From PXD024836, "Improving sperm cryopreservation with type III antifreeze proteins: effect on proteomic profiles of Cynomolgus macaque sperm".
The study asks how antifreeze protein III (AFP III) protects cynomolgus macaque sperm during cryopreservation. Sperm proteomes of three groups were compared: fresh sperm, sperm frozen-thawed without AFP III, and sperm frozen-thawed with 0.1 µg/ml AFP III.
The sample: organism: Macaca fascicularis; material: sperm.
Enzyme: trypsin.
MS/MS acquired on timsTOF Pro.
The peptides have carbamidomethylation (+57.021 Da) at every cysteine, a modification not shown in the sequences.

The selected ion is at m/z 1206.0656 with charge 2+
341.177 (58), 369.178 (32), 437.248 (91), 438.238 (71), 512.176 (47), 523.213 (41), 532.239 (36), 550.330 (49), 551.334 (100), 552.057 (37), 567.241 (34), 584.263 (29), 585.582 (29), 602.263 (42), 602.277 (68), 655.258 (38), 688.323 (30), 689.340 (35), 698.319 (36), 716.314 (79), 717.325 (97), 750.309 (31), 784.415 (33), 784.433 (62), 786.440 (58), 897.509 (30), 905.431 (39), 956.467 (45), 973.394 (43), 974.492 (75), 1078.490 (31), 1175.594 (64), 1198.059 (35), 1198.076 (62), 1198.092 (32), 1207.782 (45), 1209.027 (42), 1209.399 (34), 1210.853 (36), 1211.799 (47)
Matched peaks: y_4+ at 437.248, y_5+ +L at 550.330, y_7+ +SF at 784.433, y_8+ +I at 897.509, y_16++ at 905.431, b_6+ at 602.277, b_7+ +N at 716.314, b_9+ +PC at 973.394, b_6-H2O+ at 584.263, a_7+ at 688.323
Interpretation: ATENSVNPCPDDTLISFLPLAH, 0.90
PTMs: only the fixed ones | Molecular formula: C105H163N27O36S | Theoretical neutral mass: 2410.1475 Da | Precursor mass error: -12.8 ppm | Order not shown by the fragments: A1-V6, P8-C9, P10-L14, S16-F17, P19-H22